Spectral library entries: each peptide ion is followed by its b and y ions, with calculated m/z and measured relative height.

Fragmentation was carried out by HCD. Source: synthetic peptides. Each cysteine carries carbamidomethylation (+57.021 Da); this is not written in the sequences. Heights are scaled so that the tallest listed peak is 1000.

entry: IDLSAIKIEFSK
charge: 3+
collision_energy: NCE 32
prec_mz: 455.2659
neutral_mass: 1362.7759
511.798 (1000) "y9(2+)"
229.118 (987) "b2"
625.853 (766) "y11(2+)"
751.435 (737) "y6"
623.340 (604) "y5"
568.340 (447) "y10(2+)"
1022.588 (441) "y9"
234.145 (440) "y2"
381.213 (402) "y3"
510.256 (364) "y4"
864.519 (347) "y7"
147.113 (344) "y1"
468.282 (259) "y8(2+)"
935.556 (251) "y8"
432.763 (170) "y7(2+)"
376.221 (147) "y6(2+)"
500.271 (115) "b5"
371.229 (61) "b7(2+)"
741.451 (57) "b7"
342.202 (25) "b3"
613.356 (12) "b6"
429.234 (4) "b4"

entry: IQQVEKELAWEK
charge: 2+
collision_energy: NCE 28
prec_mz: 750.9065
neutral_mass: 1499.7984
242.150 (1000) "b2"
1259.663 (784) "y10"
630.335 (639) "y10(2+)"
370.208 (610) "b3"
694.364 (593) "y11(2+)"
1131.604 (570) "y9"
1032.536 (553) "y8"
462.235 (398) "y3"
276.155 (388) "y2"
903.493 (337) "y7"
147.113 (301) "y1"
1039.578 (250) "b9"
533.272 (248) "y4"
775.398 (225) "y6"
469.277 (207) "b4"
646.356 (200) "y5"
1225.658 (169) "b10"
968.541 (140) "b8"
855.457 (135) "b7"
598.320 (134) "b5"
1354.700 (130) "b11"
677.854 (76) "b11(2+)"
613.332 (53) "b10(2+)"
726.414 (36) "b6"
452.250 (30) "y7(2+)"
1387.722 (25) "y11"
566.306 (20) "y9(2+)"
516.772 (14) "y8(2+)"

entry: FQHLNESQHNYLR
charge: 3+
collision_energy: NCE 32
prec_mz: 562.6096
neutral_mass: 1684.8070
705.847 (1000) "y11(2+)"
637.318 (534) "y10(2+)"
565.309 (473) "y4"
702.368 (414) "y5"
580.776 (326) "y9(2+)"
351.688 (269) "y5(2+)"
1160.544 (257) "y9"
413.193 (249) "b3"
276.134 (239) "b2"
175.119 (166) "y1"
451.266 (160) "y3"
459.233 (146) "y7(2+)"
917.459 (140) "y7"
830.427 (88) "y6"
1046.501 (71) "y8"
1273.628 (60) "y10"
769.363 (59) "b6"
523.754 (58) "y8(2+)"
288.203 (51) "y2"
984.453 (45) "b8"
526.277 (44) "b4"
618.281 (43) "b10(2+)"
856.395 (33) "b7"
561.260 (28) "b9(2+)"
385.185 (28) "b6(2+)"
640.320 (27) "b5"
699.813 (26) "b11(2+)"
428.701 (17) "b7(2+)"
415.717 (14) "y6(2+)"
769.877 (14) "y12(2+)"

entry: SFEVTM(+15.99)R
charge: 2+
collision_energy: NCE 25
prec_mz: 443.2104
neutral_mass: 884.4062
651.313 (1000) "y5"
522.270 (402) "y4"
235.108 (383) "b2"
423.202 (264) "y3"
364.150 (170) "b3"
175.119 (94) "y1"
399.694 (70) "y6(2+)"
564.266 (47) "b5"
711.302 (41) "b6"
322.154 (25) "y2"
463.219 (21) "b4"
798.381 (20) "y6"
326.160 (7) "y5(2+)"

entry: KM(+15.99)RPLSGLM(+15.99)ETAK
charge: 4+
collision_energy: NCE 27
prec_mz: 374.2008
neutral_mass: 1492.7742
450.260 (1000) "b8(2+)"
393.718 (425) "b7(2+)"
147.113 (347) "y1"
448.240 (221) "y4"
319.198 (173) "y3"
218.150 (168) "y2"
595.276 (60) "y5"
523.778 (58) "b9(2+)"
786.429 (50) "b7"
365.207 (21) "b6(2+)"
298.141 (16) "y5(2+)"
432.239 (16) "b3"
588.299 (15) "b10(2+)"
321.691 (13) "b5(2+)"

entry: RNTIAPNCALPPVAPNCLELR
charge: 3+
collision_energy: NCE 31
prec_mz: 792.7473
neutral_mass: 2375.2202
633.337 (1000) "y11(2+)"
1265.667 (701) "y11"
1111.568 (494) "b10"
556.320 (387) "b5"
901.456 (309) "y7"
998.484 (305) "b9"
1168.614 (232) "y10"
972.493 (185) "y8"
464.227 (151) "b8(2+)"
175.119 (118) "y1"
288.203 (94) "y2"
451.232 (83) "y7(2+)"
767.416 (75) "b7"
584.811 (72) "y10(2+)"
485.283 (63) "b4"
499.745 (47) "b9(2+)"
927.447 (43) "b8"
486.750 (38) "y8(2+)"
804.403 (27) "y6"
690.360 (27) "y5"
1378.751 (20) "y12"

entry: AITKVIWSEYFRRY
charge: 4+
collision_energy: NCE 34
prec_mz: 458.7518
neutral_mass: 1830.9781
709.864 (1000) "y10(2+)"
660.330 (572) "y9(2+)"
603.788 (559) "y8(2+)"
510.749 (355) "y7(2+)"
182.081 (213) "y1"
185.128 (108) "b2"
513.340 (92) "b5"
402.711 (92) "y5(2+)"
773.912 (83) "y11(2+)"
824.436 (67) "y12(2+)"
516.277 (58) "y11(3+)"
549.960 (57) "y12(3+)"
467.233 (39) "y6(2+)"
321.180 (27) "y4(2+)"
626.424 (27) "b6"
338.182 (26) "y2"

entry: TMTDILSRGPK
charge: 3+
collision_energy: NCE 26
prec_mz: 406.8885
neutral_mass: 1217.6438
493.785 (1000) "y9(2+)"
559.305 (247) "y10(2+)"
657.404 (245) "y6"
385.748 (190) "y7(2+)"
544.320 (188) "y5"
443.261 (105) "y8(2+)"
770.488 (100) "y7"
233.095 (98) "b2"
885.515 (49) "y8"
329.206 (24) "y6(2+)"
301.187 (23) "y3"
457.288 (19) "y4"
147.113 (11) "y1"
244.166 (10) "y2"
986.563 (7) "y9"